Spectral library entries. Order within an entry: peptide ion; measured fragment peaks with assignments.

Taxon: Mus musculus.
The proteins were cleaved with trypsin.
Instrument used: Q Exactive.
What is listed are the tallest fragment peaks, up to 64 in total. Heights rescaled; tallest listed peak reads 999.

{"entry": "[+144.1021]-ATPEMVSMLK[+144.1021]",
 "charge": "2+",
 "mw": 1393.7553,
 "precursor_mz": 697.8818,
 "productMz": [1251.65, 1250.77, 1249.63, 1180.62, 1078.58, 966.49, 935.49, 852.48, 825.53, 821.47, 803.43, 728.48, 721.44, 704.36, 688.88, 674.33, 622.37, 603.31, 597.33, 593.34, 570.34, 565.35, 557.34, 543.29, 542.34, 535.34, 518.34, 515.29, 505.32, 457.25, 438.28, 430.28, 428.27, 404.30, 402.28, 388.27, 386.25, 358.14, 348.24, 317.19, 299.18, 291.21, 290.15, 289.20, 275.14, 273.17, 258.19, 246.19, 246.16, 228.18, 227.10, 216.15, 199.11, 188.15, 175.12, 163.12, 159.09, 158.09, 155.08, 145.11, 145.11, 136.08, 120.08, 110.07],
 "int": [195, 46, 113, 131, 178, 188, 54, 78, 214, 56, 127, 56, 87, 109, 55, 68, 244, 53, 54, 79, 90, 48, 57, 95, 54, 95, 45, 79, 48, 88, 64, 118, 63, 323, 63, 76, 70, 113, 72, 211, 48, 999, 93, 53, 53, 83, 87, 47, 50, 112, 167, 227, 70, 141, 383, 59, 46, 69, 41, 49, 481, 253, 176, 206],
 "ion": ["", "", "", "", "y8", "", "", "y6", "", "", "", "", "y5", "", "prec-H2O 2+", "b5", "y4", "", "", "", "", "", "", "b4", "", "y3", "", "a4", "", "", "", "", "", "y2", "", "", "a3", "internal PEM", "", "b2", "b2-H2O", "y1", "", "a2", "", "", "", "", "", "", "", "b1", "", "a1", "", "", "", "", "", "", "whole tag", "", "", ""]}
Estimated confidence: secure

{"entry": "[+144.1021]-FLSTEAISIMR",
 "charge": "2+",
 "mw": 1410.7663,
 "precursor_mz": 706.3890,
 "productMz": [1373.70, 1267.67, 1203.61, 1158.47, 1133.47, 1120.60, 1060.52, 1050.40, 1032.39, 1007.52, 945.36, 922.48, 920.49, 819.44, 793.42, 722.39, 690.40, 684.31, 675.31, 674.36, 669.31, 666.80, 665.38, 664.38, 660.30, 654.30, 651.79, 645.29, 639.29, 630.29, 608.75, 606.27, 602.33, 593.74, 584.73, 583.26, 578.74, 541.31, 524.27, 473.18, 460.25, 447.68, 442.24, 438.68, 420.26, 417.67, 373.22, 322.19, 292.18, 291.21, 289.13, 288.20, 264.18, 258.19, 235.12, 230.20, 175.12, 159.09, 158.09, 157.11, 145.11, 136.08, 120.08, 110.07],
 "int": [237, 514, 289, 80, 127, 351, 93, 87, 96, 392, 165, 79, 150, 118, 124, 96, 207, 440, 269, 90, 262, 233, 242, 175, 128, 999, 128, 262, 411, 179, 109, 111, 80, 121, 106, 98, 342, 88, 115, 90, 92, 316, 97, 76, 88, 367, 79, 79, 235, 303, 95, 591, 101, 116, 94, 83, 607, 116, 101, 92, 567, 96, 119, 86],
 "ion": ["", "", "", "", "", "y10", "", "", "", "y9", "", "", "y8", "y7", "b6", "b5", "y6", "", "", "", "", "", "", "", "", "", "", "", "", "", "", "", "", "", "", "", "", "", "", "", "", "", "", "", "", "", "", "", "b1", "", "y2-NH3", "", "a1", "", "", "", "y1", "", "y1-NH3", "y1-H2O", "whole tag", "", "immonium F", ""]}
Estimated confidence: secure

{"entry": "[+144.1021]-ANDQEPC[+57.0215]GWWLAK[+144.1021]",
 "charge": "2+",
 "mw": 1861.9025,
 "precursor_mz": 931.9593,
 "productMz": [1161.60, 1149.51, 1020.48, 989.54, 971.53, 892.49, 874.45, 845.44, 779.40, 771.14, 729.43, 728.38, 722.37, 721.36, 702.32, 661.41, 638.33, 628.38, 610.33, 578.33, 573.28, 529.31, 518.34, 501.32, 488.30, 477.30, 475.34, 475.26, 473.20, 463.30, 457.25, 445.22, 432.26, 430.24, 416.23, 404.30, 404.23, 402.24, 392.26, 386.21, 376.23, 362.25, 360.20, 357.26, 344.24, 331.17, 330.19, 326.14, 315.11, 301.20, 291.21, 273.20, 244.18, 228.18, 218.16, 202.13, 175.12, 174.13, 159.09, 145.11, 136.07, 120.08, 110.07, 101.09],
 "int": [41, 52, 38, 244, 64, 37, 89, 36, 144, 34, 137, 59, 73, 44, 108, 67, 45, 130, 37, 42, 73, 374, 46, 42, 50, 38, 66, 74, 52, 184, 33, 236, 60, 66, 999, 73, 50, 37, 45, 76, 41, 241, 39, 38, 44, 89, 52, 64, 37, 113, 614, 85, 41, 60, 45, 70, 108, 34, 97, 193, 62, 45, 44, 40],
 "ion": ["y8", "", "", "", "", "", "", "", "", "", "", "", "", "", "b5", "y4", "", "", "", "", "b4", "", "", "", "", "", "y3", "", "", "", "", "b3", "", "", "", "", "", "", "", "", "", "y2", "", "", "y2-H2O", "", "b2", "", "internal PC[+57.0215]G", "", "y1", "y1-H2O", "", "", "", "", "", "", "immonium W", "whole tag", "", "", "", ""]}
Estimated confidence: secure